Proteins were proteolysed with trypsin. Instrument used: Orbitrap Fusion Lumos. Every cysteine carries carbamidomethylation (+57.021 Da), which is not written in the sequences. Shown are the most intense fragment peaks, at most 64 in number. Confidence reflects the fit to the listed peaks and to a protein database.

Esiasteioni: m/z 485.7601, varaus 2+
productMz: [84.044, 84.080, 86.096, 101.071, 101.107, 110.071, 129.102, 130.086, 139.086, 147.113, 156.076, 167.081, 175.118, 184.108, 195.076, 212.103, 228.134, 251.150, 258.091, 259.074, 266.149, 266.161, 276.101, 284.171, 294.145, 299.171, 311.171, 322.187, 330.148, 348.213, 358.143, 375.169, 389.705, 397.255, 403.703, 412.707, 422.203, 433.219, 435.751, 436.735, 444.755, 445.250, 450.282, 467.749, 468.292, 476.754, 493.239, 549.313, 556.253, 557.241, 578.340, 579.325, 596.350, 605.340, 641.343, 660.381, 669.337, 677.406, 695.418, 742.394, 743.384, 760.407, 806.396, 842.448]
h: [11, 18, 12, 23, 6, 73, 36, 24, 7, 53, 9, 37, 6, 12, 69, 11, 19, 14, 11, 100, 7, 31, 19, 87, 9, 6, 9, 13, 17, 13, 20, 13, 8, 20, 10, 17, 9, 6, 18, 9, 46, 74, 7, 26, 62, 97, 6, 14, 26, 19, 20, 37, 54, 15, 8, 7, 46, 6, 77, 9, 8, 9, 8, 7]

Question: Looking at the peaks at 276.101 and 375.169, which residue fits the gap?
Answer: The gap is 99.068, which matches valine (V), residue mass 99.068.

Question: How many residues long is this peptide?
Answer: The peptide is 8 residues long.

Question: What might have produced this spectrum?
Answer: QM(+15.99)VQALHK
Probability: 0.99

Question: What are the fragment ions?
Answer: 259.074 b2-NH3, 476.754 precursor-H2O(2+), 284.171 y2, 695.418 y6, 110.071 H immonium, 468.292 y4, 596.350 y5, 147.113 y1, 669.337 b6-H2O, 579.325 y5-NH3, 129.102 y1-H2O, 266.161 y2-H2O, 556.253 b5-H2O, 130.086 y1-NH3, 101.071 a1, 358.143 b3-NH3, 397.255 y3, 276.101 b2, 557.241 b5-NH3, 228.134 int VQ, 84.080 K-NH3 immonium, 412.707 b7(2+), 251.150 int LH, 348.213 y6(2+), 322.187 int ALH, 375.169 b3, 86.096 L/I immonium, 84.044 Q-NH3 immonium, 212.103 b2-CH4SO, 258.091 b2-H2O, 403.703 b7-H2O(2+), 311.171 b3-CH4SO, 760.407 b7-CH4SO, 806.396 b7-H2O, 842.448 y7, 450.282 y4-H2O, 299.171 int VQA, 101.107 K immonium

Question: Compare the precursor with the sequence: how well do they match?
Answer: The mass error is -1.0 ppm, as the calculated m/z is 485.7606.

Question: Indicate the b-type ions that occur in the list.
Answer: b2, b3 and b7.